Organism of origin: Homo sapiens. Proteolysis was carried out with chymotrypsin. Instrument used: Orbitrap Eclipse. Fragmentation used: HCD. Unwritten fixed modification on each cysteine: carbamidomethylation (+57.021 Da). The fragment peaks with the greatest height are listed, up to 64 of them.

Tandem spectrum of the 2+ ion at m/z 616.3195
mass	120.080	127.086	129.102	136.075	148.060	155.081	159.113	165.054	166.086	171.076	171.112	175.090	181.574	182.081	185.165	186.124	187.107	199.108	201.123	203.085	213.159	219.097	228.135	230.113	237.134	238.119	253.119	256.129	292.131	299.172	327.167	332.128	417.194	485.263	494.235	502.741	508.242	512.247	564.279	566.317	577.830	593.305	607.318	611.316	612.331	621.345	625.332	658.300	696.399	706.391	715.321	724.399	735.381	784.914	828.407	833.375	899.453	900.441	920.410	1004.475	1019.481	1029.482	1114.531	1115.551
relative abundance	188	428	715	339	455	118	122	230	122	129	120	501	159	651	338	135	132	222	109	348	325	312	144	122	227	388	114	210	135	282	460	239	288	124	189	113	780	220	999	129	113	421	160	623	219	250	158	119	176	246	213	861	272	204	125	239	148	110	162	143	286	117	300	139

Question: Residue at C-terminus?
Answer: Y, tyrosine.

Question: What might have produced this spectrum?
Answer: VHSSTVIPTGAY 0.99

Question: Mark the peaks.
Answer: {"imm Y": 136.075, "y1": 182.081, "internal TGA": 230.113, "b2": 237.134, "internal PTG-H2O": 238.119, "y2": 253.119, "internal PTG": 256.129, "y3-H2O": 292.131, "internal PTGA": 327.167, "b5-H2O": 494.235, "y5": 508.242, "b5": 512.247, "b6-H2O": 593.305, "prec-H2O++": 607.318, "b6": 611.316, "b7-H2O": 706.391, "b7": 724.399}

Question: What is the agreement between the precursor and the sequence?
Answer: Expected m/z 616.3195; deviation 0.0 ppm.

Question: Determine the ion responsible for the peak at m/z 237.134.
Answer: m/z 237.134 corresponds to b2, i.e. the first 2 residues (VH), charge 1+.

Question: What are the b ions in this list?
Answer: b2, b5, b6 and b7.

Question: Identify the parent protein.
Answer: Protein TANC2 (TANC2, Q9HCD6), residues 1622 to 1633.